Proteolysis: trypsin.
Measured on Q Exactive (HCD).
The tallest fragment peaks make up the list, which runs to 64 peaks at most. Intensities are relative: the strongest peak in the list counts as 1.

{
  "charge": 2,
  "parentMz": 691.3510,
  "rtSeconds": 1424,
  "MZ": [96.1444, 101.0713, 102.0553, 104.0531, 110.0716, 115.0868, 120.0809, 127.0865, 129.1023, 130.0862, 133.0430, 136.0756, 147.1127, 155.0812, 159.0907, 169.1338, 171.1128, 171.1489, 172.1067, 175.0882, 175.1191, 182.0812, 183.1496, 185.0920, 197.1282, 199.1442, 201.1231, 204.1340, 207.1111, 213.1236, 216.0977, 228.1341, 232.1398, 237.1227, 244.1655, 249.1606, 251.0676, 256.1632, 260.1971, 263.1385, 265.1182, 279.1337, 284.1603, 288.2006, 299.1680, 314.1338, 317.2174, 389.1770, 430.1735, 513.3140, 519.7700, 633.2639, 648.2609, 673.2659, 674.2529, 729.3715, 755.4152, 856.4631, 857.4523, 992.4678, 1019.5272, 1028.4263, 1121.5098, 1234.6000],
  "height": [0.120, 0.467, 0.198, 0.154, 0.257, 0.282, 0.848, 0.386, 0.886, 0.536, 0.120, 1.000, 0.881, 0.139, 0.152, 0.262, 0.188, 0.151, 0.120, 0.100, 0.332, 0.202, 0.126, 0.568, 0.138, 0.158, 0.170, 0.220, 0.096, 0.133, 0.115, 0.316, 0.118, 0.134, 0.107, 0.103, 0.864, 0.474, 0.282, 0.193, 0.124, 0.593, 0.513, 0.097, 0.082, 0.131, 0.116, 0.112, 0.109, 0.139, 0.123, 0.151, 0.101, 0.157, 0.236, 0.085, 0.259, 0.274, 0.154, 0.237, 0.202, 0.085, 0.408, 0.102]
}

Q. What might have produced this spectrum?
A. FSQYTGANPLAGR, probability 90%

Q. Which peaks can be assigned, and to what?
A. 175.12 = y1+; 232.14 = y2+; 513.31 = y5+; 755.42 = y8+; 856.46 = y9+; 1019.53 = y10+; 207.11 = a2+; 101.07 = Imm-Q; 120.08 = Imm-F; 136.08 = Imm-Y

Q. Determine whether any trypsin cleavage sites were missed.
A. Count: 0.